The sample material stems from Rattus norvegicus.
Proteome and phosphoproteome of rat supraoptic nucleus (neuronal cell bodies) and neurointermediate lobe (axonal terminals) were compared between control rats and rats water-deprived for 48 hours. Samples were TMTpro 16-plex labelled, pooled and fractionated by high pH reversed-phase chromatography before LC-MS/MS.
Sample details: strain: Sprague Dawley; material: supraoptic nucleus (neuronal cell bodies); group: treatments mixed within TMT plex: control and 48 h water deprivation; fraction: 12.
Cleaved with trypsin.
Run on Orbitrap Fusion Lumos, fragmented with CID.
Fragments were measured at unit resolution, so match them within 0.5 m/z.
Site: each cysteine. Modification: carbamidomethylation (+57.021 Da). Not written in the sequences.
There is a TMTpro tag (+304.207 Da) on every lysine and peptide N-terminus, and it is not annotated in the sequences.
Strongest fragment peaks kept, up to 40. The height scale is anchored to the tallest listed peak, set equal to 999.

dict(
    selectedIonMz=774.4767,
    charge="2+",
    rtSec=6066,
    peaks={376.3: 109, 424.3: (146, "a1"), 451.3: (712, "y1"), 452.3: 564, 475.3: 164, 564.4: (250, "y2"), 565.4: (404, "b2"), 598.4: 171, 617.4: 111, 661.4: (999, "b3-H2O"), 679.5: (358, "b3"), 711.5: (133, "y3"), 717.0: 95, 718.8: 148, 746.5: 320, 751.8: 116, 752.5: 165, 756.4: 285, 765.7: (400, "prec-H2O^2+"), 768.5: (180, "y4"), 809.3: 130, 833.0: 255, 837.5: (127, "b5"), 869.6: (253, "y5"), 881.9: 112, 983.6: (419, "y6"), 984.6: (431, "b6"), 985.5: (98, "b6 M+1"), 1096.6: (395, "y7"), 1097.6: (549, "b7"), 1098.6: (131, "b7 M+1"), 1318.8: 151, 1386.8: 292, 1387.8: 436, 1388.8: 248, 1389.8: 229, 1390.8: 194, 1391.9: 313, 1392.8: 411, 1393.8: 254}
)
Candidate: FINTGFIK
Probability: 99%
Not ruled out: none
Mods: only the fixed ones; Protein match: Estradiol 17-beta-dehydrogenase 11 (Hsd17b11, Q6AYS8); Protein's organism: Rattus norvegicus; Measured neutral mass: 1546.939 Da; Specificity: one end was not made by the enzyme; Residues the ladder does not order: none